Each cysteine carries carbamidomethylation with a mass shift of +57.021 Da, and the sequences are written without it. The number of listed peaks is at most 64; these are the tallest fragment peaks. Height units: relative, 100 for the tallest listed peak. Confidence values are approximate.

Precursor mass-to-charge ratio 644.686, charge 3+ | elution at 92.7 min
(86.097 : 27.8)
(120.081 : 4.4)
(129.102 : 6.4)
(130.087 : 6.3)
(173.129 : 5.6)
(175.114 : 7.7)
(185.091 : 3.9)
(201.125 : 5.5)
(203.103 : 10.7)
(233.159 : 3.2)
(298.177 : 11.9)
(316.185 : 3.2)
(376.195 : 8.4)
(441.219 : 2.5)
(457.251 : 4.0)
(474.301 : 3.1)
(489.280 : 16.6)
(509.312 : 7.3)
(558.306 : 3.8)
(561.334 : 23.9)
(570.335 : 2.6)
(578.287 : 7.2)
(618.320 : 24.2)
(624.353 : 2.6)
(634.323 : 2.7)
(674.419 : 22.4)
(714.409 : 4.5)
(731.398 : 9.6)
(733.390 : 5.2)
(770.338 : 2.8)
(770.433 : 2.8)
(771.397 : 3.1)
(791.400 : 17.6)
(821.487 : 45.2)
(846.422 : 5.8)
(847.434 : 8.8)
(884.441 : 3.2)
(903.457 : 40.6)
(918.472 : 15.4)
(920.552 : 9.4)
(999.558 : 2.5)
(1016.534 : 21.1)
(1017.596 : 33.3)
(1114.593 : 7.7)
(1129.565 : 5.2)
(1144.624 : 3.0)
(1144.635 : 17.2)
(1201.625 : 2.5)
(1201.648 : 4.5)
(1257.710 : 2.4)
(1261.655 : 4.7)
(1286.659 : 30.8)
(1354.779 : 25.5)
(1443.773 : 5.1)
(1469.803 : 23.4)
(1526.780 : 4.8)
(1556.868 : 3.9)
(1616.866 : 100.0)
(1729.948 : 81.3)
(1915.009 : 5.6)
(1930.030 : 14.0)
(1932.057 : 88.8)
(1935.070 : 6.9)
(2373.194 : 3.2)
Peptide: TTIFDPIKLGDLELSNR
Assignment confidence: very high
Could also be: n/a
Mods: none
Elemental formula: C86H142N22O28
Calculated monoisotopic mass: 1931.0364 Da
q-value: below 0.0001
Observed mass: 1931.036 Da
Order not fixed by the main ion series: S15-R17
Annotated peaks: {"376.195": "y3", "489.280": "y4", "618.320": "y5", "731.398": "y6", "846.422": "y7", "903.457": "y8", "1016.534": "y9", "1144.635": "y10", "1257.710": "y11", "1354.779": "y12", "1469.803": "y13", "1616.866": "y14", "1729.948": "y15", "203.103": "b2", "316.185": "b3", "578.287": "b5", "1201.648": "b11", "1443.773": "b13", "1556.868": "b14", "185.091": "b2-H2O", "298.177": "b3-H2O", "770.433": "b14-NH3^2+", "1932.057": "precursor", "173.129": "int(LS-CO)", "201.125": "int(LS)", "86.097": "L/I immonium", "120.081": "F immonium"}

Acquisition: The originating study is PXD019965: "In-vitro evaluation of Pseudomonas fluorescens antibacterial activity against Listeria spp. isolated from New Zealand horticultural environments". The sample was taken from Pseudomonas fluorescens. Sample details: material: cells; medium: BHI broth; time: 24 h growth; extract: whole-cell lysate, tryptic digest. For digestion, trypsin was used. Spectra from TripleTOF 6600.